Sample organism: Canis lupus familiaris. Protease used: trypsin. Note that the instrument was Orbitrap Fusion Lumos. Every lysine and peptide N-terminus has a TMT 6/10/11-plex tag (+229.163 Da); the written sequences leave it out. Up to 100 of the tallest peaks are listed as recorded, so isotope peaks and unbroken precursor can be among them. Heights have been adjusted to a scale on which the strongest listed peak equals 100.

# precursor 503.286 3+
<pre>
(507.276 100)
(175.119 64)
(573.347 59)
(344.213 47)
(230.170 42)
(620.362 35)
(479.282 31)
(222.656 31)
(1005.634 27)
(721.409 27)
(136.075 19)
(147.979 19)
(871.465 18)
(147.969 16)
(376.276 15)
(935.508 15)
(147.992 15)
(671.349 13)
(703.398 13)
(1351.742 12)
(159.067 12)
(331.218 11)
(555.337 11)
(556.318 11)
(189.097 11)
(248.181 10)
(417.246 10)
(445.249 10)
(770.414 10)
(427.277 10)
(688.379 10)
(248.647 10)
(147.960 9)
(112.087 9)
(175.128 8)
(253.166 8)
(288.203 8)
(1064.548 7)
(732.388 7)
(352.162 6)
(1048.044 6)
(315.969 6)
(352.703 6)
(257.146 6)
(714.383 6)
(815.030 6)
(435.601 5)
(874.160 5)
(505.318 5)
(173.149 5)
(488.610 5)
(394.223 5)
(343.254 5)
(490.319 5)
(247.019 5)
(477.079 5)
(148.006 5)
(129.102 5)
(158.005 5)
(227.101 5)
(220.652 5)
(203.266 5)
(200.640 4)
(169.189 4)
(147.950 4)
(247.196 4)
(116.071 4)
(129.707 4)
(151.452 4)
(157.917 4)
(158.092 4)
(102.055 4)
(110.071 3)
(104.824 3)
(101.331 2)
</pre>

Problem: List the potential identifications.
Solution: NYITVDELRR
ID confidence: 99%
Not ruled out: none

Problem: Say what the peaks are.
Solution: Imm-E at 102.055 | Imm-R-17 at 112.087 | Imm-Y at 136.075 | y1-17 at 158.092 | y1 at 175.119 | y3^2+ at 222.656 | intact tag at 230.170 | y2 at 331.218 | b1 at 344.213 | y6^2+ at 394.223 | y3-17 at 427.277 | a2 at 479.282 | b2 at 507.276 | y4-18 at 555.337 | y4-17 at 556.318 | y4 at 573.347 | b3 at 620.362 | y5-17 at 671.349 | y5 at 688.379 | b4-18 at 703.398 | b4 at 721.409 | y6-17 at 770.414 | y7-17 at 871.465 | b6 at 935.508 | b7 at 1064.548

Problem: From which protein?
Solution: F-actin cross-linking protein (ACTN1, A0A8I3RT50), residues 883 to 892.

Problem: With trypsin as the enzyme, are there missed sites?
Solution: Count: 1. Location: after R9.

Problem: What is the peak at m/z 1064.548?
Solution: At m/z 1064.548: b7, corresponding to the first 7 residues (NYITVDE), charge 1+.

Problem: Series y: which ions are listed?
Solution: y1, y2, y3, y4, y5 and y6.